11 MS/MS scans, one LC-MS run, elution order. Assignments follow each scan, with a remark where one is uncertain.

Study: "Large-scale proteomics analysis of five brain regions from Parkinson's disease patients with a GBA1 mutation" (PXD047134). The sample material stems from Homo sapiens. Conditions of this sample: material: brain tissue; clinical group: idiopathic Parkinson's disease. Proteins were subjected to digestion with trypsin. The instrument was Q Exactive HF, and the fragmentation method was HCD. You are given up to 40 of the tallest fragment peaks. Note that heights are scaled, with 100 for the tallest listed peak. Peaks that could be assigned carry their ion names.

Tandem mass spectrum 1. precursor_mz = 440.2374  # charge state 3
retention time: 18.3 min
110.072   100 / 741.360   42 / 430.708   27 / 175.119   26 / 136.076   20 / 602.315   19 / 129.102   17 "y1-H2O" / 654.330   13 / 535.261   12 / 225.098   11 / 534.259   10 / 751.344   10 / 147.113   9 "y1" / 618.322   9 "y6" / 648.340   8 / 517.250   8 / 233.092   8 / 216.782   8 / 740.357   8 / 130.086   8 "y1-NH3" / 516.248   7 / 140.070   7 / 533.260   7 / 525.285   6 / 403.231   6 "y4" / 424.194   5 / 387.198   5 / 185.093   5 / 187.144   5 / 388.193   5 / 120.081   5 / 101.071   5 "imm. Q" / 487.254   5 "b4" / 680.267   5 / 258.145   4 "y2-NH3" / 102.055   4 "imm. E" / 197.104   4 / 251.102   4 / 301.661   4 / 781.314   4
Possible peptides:
#1 KTQETLSQAGQK - very likely
Calculated monoisotopic mass: 1317.6888 Da
Precursor neutral mass: 1317.690 Da
Order taken from the database: K1-E4, T5-L6, S7-Q8, A9-Q11

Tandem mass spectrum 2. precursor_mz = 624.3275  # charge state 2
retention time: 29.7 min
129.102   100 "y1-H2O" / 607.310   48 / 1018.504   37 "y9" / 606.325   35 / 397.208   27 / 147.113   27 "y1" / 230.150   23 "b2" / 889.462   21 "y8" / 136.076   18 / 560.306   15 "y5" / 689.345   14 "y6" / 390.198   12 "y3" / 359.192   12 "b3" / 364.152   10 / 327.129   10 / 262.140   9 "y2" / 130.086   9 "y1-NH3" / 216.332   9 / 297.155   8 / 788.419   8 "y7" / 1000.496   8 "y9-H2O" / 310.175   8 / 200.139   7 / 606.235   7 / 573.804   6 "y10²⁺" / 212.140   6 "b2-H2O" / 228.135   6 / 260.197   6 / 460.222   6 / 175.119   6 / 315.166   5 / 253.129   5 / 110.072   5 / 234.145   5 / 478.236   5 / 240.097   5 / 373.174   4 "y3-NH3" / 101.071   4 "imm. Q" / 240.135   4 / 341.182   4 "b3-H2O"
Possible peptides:
#1 TKETVEGLQDK - near certain
Calculated monoisotopic mass: 1246.6405 Da
Precursor neutral mass: 1246.640 Da
Order taken from the database: G7-L8

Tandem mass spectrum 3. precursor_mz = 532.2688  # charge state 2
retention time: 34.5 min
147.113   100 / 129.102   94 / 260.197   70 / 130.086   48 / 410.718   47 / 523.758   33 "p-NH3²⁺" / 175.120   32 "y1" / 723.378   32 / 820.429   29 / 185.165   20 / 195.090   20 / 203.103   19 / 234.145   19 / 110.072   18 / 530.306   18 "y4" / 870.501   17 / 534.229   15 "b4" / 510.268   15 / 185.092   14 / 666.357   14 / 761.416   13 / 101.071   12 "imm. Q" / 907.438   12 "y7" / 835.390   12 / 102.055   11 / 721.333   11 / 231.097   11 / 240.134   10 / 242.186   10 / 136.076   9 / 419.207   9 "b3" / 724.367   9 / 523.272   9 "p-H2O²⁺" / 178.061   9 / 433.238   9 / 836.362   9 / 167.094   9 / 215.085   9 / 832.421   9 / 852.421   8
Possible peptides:
#1 RFDDQNLR - very likely
Calculated monoisotopic mass: 1062.5207 Da
Precursor neutral mass: 1062.523 Da
Order taken from the database: F2-D3, Q5-L7

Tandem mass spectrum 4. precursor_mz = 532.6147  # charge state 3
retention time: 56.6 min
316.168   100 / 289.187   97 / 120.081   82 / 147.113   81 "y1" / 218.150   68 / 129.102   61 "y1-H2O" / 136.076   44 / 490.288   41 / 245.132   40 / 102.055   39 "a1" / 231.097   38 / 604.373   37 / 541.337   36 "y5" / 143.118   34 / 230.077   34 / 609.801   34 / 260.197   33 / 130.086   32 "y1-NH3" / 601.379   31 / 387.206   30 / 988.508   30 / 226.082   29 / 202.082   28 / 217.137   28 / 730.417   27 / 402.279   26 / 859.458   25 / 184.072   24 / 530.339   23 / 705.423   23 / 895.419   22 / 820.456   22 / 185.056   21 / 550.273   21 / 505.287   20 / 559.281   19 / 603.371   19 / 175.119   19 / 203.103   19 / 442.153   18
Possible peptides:
#1 EKEPGEQASVPLSPK - toss-up
Precursor neutral mass: 1594.822 Da

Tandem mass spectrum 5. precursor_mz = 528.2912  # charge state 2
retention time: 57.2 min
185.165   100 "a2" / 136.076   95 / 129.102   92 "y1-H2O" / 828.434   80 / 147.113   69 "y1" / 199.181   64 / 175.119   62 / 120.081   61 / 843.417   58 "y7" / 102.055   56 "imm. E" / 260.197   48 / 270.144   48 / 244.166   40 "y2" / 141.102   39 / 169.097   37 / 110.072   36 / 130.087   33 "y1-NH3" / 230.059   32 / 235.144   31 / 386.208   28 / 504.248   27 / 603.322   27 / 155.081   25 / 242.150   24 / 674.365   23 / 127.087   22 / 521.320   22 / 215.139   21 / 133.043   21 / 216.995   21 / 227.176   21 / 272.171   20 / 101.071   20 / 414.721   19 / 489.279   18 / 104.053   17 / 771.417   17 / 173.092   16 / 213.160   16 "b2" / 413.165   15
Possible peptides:
#1 VINEENLPK - very likely
Calculated monoisotopic mass: 1054.5659 Da
Precursor neutral mass: 1054.568 Da
Order taken from the database: V1-I2, N3-L7

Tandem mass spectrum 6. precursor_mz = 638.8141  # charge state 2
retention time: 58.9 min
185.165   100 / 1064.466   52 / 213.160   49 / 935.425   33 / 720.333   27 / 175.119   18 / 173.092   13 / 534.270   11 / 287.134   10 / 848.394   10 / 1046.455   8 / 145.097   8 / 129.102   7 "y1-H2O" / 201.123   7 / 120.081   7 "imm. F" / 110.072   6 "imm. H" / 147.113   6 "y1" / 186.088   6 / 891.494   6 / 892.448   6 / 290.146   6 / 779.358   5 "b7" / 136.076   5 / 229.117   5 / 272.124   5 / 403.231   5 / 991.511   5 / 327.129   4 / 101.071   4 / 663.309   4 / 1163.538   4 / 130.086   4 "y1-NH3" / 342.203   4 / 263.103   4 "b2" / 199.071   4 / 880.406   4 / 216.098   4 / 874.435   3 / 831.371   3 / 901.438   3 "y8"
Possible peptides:
#1 FDLNTTSHVDK - very likely
Calculated monoisotopic mass: 1275.6095 Da
Precursor neutral mass: 1275.614 Da
Order taken from the database: F1-D2, N4-S7, H8-D10

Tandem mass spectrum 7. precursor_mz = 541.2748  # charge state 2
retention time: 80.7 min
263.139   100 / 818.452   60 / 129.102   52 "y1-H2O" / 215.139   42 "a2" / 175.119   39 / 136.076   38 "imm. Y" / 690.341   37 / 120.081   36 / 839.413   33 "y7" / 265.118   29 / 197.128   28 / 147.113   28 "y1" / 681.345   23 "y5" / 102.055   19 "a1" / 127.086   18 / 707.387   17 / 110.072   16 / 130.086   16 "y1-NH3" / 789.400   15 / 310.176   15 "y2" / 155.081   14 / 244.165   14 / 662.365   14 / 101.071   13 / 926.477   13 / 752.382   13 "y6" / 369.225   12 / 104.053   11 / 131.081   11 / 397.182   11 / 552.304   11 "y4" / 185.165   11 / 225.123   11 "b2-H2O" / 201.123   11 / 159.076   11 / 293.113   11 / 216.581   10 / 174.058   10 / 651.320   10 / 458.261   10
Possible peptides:
#1 ELSAEELYK - near certain
Calculated monoisotopic mass: 1080.5339 Da
Precursor neutral mass: 1080.535 Da
Order taken from the database: E1-L2, E6-L7

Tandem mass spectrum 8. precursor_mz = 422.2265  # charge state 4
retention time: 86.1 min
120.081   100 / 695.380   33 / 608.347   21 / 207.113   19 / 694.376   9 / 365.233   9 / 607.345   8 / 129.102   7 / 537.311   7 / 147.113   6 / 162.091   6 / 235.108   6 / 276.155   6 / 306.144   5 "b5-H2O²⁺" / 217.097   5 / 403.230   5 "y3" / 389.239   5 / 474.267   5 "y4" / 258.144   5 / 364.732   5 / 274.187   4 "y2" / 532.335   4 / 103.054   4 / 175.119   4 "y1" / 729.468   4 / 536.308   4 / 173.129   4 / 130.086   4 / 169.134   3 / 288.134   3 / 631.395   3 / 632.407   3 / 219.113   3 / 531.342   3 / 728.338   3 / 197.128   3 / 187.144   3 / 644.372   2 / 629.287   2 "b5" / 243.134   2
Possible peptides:
#1 DRLDEVKEQVAEVR - very likely
Calculated monoisotopic mass: 1684.8744 Da
Precursor neutral mass: 1684.877 Da
Order taken from the database: D1-E5, V6-V10
Another precursor seems to contribute: FSAFLEK/2 at m/z 421.23, with y1 147.113, b2 235.108, y2 276.155, y3 389.239, y4 536.308, y5 607.345, y6 694.376

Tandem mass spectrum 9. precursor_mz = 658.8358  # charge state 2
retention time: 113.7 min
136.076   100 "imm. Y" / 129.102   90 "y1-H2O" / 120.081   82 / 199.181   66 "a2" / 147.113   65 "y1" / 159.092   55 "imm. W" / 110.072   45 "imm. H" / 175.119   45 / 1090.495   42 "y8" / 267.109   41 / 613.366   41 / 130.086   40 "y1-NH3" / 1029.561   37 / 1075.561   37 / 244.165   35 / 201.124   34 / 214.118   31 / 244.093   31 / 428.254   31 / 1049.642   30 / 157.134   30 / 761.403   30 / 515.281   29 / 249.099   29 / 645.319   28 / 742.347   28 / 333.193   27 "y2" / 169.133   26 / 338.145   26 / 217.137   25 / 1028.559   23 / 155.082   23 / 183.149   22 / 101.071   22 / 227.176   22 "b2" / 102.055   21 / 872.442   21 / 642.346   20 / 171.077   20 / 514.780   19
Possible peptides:
#1 LLDYLNHDWK - very likely
Calculated monoisotopic mass: 1315.6561 Da
Precursor neutral mass: 1315.657 Da
Order taken from the database: D3-D8

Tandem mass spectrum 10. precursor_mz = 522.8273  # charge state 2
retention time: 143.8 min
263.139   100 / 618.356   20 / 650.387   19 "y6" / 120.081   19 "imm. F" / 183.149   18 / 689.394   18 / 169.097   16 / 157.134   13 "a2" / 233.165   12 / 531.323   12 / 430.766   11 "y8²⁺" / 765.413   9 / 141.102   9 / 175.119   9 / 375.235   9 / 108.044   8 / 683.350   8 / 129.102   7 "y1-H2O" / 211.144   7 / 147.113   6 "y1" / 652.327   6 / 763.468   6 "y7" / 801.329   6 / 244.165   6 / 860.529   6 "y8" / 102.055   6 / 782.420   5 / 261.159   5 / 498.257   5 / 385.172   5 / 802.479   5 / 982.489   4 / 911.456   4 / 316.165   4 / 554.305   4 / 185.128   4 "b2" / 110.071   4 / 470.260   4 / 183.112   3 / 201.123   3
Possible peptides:
#1 ALPIGISFVK - very likely
Calculated monoisotopic mass: 1043.6379 Da
Precursor neutral mass: 1043.640 Da
Order taken from the database: A1-L2, G5-V9
Another precursor seems to contribute: APVPASELLASGVLSR/3 at m/z 522.97, with b2 169.097, y1 175.119, y3 375.235, y5 531.323, y6 618.356, b7 652.327, y7 689.394, b8 765.413, y8 802.479

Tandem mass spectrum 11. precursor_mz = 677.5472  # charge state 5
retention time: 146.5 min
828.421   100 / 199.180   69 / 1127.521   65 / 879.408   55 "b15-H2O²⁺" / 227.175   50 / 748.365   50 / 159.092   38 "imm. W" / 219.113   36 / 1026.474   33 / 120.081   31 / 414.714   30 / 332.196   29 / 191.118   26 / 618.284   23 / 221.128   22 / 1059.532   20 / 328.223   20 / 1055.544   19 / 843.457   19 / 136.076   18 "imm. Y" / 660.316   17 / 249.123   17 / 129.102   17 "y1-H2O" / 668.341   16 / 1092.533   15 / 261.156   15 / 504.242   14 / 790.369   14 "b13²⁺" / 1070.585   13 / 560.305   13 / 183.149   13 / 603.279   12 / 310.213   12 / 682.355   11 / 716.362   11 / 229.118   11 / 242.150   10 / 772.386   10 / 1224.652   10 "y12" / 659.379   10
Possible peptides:
#1 ENIATHHLYQAWDPVPSLSPATTGALISHEK - toss-up
Precursor neutral mass: 3382.700 Da
Another precursor seems to contribute: LLTFMGMAVENK/2 at m/z 677.35, with b2 227.175, y2 261.156, b3 328.223, y5 560.305, y7 748.365, y9 1026.474, y10 1127.521